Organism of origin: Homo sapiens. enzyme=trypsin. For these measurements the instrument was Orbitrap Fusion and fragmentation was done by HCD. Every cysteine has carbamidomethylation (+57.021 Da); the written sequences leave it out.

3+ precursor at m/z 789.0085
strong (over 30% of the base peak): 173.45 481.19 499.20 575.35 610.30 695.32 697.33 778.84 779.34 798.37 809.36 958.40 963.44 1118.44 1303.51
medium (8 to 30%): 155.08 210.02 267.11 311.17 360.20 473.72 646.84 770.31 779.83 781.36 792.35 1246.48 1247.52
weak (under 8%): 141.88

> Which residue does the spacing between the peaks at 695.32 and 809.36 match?
For a gap of 114.04, the match is asparagine (N), with residue mass 114.04.

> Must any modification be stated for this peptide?
The answer is no.

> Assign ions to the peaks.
{"int(PG)": 155.08, "b2": 267.11, "int(PVN)": 311.17, "y3": 360.20, "b4-H2O": 481.19, "b4": 499.20, "y5": 610.30, "b6": 695.32, "y6": 697.33, "y14-NH3 2+": 770.31, "y14 2+": 778.84, "y14 2+ isotope": 779.34, "y7-NH3": 781.36, "y7": 798.37, "b7": 809.36, "y8": 958.40, "b9": 963.44, "y9": 1118.44, "y10": 1246.48, "y11": 1303.51}

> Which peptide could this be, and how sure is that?
HEMTPVNPGVGQCCTSSYANR (prob. 0.99)

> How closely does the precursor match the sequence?
The deviation from the calculated m/z of 789.0088 is -0.4 ppm.

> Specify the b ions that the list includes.
b2, b4, b6, b7 and b9.

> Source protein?
Alpha-fetoprotein (AFP, P02771), residues 488 to 508.

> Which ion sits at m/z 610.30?
The ion observed at m/z 610.30 is y5. It represents the last 5 residues (SYANR), charge 1+.